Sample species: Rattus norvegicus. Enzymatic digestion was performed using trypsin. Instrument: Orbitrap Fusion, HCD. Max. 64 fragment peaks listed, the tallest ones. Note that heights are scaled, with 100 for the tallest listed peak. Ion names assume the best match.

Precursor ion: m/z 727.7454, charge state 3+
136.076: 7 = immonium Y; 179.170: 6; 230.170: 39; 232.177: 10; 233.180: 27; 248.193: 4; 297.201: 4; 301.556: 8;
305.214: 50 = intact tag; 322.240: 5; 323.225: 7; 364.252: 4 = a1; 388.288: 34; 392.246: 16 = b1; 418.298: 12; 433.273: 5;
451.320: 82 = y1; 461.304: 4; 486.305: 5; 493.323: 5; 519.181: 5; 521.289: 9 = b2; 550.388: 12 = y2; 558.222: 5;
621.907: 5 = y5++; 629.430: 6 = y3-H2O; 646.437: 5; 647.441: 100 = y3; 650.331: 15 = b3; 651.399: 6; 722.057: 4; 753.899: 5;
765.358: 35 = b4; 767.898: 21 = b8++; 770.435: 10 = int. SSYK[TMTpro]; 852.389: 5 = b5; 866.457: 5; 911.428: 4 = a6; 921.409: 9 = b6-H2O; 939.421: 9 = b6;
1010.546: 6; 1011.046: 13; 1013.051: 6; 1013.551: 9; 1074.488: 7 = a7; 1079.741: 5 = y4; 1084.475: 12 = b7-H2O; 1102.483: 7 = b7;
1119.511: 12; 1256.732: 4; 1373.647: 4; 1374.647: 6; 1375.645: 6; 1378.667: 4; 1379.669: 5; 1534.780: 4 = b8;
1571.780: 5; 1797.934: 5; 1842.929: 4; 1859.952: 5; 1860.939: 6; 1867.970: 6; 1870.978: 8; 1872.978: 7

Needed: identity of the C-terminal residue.
That is lysine (K).

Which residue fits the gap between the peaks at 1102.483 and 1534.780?
The gap comes to 432.297. The residue that fits is lysine (K) with a TMTpro tag, residue mass 432.302.

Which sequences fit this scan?
[TMTpro]-SEEDSSYK[TMTpro]PVK[TMTpro]
ID confidence: 99%

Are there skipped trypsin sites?
The peptide contains none.

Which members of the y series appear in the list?
y1, y2, y3, y4 and y5.